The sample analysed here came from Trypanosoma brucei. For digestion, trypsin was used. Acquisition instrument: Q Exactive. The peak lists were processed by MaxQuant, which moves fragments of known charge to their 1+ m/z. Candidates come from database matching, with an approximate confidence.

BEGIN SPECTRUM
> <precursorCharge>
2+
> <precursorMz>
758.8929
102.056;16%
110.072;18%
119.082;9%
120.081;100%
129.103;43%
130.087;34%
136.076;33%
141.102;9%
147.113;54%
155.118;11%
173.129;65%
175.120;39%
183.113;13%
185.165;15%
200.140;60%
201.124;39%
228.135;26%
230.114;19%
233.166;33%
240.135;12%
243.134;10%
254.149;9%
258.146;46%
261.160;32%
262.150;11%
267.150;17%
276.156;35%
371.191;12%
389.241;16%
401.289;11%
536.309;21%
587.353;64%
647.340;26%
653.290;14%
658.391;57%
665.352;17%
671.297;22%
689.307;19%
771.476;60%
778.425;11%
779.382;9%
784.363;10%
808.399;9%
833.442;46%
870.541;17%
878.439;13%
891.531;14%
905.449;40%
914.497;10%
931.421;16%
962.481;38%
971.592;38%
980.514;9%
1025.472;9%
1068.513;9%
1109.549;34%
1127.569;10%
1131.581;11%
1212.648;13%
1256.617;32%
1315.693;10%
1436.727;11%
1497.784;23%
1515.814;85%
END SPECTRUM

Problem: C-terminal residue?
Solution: Arginine, R.

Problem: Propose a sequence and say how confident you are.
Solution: LFFFESDETLLR 0.90

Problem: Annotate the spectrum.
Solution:
m/z 120.081: F immonium
m/z 833.442: y7
m/z 175.120: y1
m/z 962.481: y8
m/z 1109.549: y9
m/z 233.166: a2
m/z 261.160: b2
m/z 1256.617: y10
m/z 102.056: E immonium
m/z 401.289: y3

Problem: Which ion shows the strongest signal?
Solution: Peak at m/z 120.081, assigned F immonium: the immonium ion of phenylalanine.

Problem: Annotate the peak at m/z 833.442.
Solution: You are looking at y7 at m/z 833.442, which corresponds to the last 7 residues (SDETLLR), charge 1+.

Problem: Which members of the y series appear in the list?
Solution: y1, y3, y7, y8, y9 and y10.

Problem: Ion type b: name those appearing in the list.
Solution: b2.